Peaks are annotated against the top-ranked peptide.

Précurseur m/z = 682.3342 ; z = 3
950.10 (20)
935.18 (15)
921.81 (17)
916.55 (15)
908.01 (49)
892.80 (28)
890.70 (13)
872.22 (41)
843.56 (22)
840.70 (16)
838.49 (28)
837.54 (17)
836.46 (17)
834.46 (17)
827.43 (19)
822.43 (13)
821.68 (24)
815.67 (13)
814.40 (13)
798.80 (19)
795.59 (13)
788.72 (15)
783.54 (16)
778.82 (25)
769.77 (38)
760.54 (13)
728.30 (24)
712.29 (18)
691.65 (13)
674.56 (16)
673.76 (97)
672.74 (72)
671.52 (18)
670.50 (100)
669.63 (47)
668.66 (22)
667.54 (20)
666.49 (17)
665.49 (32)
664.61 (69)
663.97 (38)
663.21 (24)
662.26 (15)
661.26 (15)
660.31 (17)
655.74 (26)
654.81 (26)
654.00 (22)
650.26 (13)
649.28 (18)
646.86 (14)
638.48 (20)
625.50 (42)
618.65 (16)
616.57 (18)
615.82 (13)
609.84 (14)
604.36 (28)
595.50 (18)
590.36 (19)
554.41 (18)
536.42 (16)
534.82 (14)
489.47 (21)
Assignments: y5 (590.36) | b13(2+) (604.36) | b15(2+) (728.30) | b16(2+) (778.82) | b17(2+) (836.46) | y7 (838.49) | b19(2+) (950.10)
ID: SANGTEYGLASGVFTTDINK (90%)
Modifications: none
Elemental formula: C88H137N23O33
Calculated mass: 2043.9749 Da
Error: +2.9 ppm
Matched intensity: 10%
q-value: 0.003
Order not fixed by the main ion series: S1-V13, F14-T15, I18-N19

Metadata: The analysed material came from Magallana gigas. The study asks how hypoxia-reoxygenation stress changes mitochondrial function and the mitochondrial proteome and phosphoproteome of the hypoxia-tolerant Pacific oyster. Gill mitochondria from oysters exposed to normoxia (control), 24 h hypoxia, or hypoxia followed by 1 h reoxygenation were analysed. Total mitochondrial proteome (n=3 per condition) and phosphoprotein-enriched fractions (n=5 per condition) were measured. Sample details: material: gill mitochondria. Proteolysis was carried out with trypsin. Fragmentation = CID. The fragment scans are low resolution (about ±0.5 m/z).